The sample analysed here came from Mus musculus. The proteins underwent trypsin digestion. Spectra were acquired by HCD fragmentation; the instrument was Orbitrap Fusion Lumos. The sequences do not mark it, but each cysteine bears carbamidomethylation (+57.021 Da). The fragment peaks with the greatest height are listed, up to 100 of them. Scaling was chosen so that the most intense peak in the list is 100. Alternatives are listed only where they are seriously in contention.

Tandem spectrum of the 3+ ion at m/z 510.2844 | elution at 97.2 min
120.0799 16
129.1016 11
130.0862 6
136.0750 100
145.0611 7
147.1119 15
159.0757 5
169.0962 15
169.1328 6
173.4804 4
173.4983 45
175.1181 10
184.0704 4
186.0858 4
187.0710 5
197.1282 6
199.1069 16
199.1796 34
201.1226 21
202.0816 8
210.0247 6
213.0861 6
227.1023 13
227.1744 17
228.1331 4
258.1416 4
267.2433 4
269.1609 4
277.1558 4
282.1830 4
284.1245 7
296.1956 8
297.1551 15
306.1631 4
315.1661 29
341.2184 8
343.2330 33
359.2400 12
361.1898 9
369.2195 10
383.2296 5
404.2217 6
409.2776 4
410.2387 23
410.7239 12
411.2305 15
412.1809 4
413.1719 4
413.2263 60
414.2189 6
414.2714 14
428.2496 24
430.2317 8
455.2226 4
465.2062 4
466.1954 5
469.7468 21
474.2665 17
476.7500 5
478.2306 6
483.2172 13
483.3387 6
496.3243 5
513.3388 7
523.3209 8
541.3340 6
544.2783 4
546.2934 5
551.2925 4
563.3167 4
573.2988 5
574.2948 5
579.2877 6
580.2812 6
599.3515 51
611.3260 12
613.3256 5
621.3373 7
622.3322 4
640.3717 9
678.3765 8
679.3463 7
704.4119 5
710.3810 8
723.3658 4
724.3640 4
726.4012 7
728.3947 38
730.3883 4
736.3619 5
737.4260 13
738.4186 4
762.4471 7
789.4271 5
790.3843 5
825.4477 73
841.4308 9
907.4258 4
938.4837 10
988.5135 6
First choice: LINSLYPEGQAPVK
Assignment confidence: near certain
Calculated monoisotopic mass: 1527.8297 Da
Bonds covered: 10 of 13
Precursor neutral mass: 1527.831 Da
Order taken from the database: G9-Q10, P12-V13
Peak annotations:
147.1119 → y1
343.2330 → y3
414.2714 → y4
599.3515 → y6
728.3947 → y7
825.4477 → y8
413.2263 → y8^2
988.5135 → y9
551.2925 → y10^2
227.1744 → b2
341.2184 → b3
428.2496 → b4
541.3340 → b5
129.1016 → y1-18
130.0862 → y1-17
710.3810 → y7-18
404.2217 → y8-18^2
410.2387 → b4-18
523.3209 → b5-18
199.1796 → a2
513.3388 → a5
159.0757 → internal EG-28
169.0962 → internal AP
169.1328 → internal PV-28
184.0704 → internal NS-18
186.0858 → internal GQ
187.0710 → internal EG
197.1282 → internal PV
199.1069 → internal PE-28
201.1226 → internal SL
202.0816 → internal NS
227.1023 → internal PE
228.1331 → internal IN
277.1558 → internal LY
284.1245 → internal PEG
297.1551 → internal QAP
315.1661 → internal INS
412.1809 → internal PEGQ
478.2306 → internal NSLY
483.2172 → internal PEGQA
136.0750 → imm. Y